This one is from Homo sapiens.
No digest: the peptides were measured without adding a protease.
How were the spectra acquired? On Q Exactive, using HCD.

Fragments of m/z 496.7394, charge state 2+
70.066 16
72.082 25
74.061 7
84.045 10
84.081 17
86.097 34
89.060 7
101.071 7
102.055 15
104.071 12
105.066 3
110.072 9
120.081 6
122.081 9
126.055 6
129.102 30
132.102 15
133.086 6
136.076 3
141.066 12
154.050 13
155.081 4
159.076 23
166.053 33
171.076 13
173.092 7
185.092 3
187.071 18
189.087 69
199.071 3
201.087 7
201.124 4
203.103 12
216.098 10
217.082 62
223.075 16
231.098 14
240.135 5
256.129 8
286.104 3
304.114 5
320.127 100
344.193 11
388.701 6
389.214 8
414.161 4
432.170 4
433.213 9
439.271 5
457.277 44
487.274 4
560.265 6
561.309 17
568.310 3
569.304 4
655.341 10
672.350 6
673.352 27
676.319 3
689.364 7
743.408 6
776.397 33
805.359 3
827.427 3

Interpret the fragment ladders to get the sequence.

The uncharged mass of the precursor at m/z 496.7394 (2+) is 991.464 Da.

y ions in order from the C-terminus, measured from water plus a proton (19.018):
y1 166.053: +147.035 = M(+15.99)
y2 223.075: +57.022 = G
y3 320.127: +97.052 = P
y4 433.213: +113.086 = L/I
y5 561.309: +128.096 = K
y6 689.364: +128.055 = Q
y7 776.397: +87.033 = S
From the last y ion up to MH+: 216.07 = possibly C + L/I, or D + T, or E + S

Reading from the N-terminal end, the b series starts at a proton (1.007):
b2 217.082: +216.075 = possibly C + L/I, or D + T, or E + S
b3 304.114: +87.032 = S
b4 432.170: +128.056 = Q
b5 560.265: +128.095 = K
b6 673.352: +113.087 = L/I
b8 827.427: +154.075 = possibly G + P
Spacing between the final b ion and MH+ minus water: 147.03 = M(+15.99)

These steps get as far as {216.075}SQKLPGM[+15.9949], leaving the gaps open. I and L are not distinguished.

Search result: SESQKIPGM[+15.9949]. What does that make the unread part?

- SE: calculated 216.075, observed 216.075
Total: 991.464 Da calculated, 991.464 Da from the precursor.

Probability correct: 99%
Explained peaks: immonium P = 70.066 | immonium E-H2O = 84.045 | immonium K-NH3 = 84.081 | immonium L/I = 86.097 | immonium Q = 101.071 | immonium E = 102.055 | internal-PG = 155.081 | y2-CH4SO = 159.076 | y1 = 166.053 | a2 = 189.087 | b2-H2O = 199.071 | internal-SQ = 216.098 | b2 = 217.082 | y2 = 223.075 | y3-CH4SO = 256.129 | b3-H2O = 286.104 | b3 = 304.114 | y3 = 320.127 | internal-SQK = 344.193 | y7^2+ = 388.701 | b4-H2O = 414.161 | b4 = 432.170 | y4 = 433.213 | internal-SQKI = 457.277 | b5 = 560.265 | y5 = 561.309 | b6-H2O = 655.341 | b6 = 673.352 | y6 = 689.364 | y7 = 776.397 | b8 = 827.427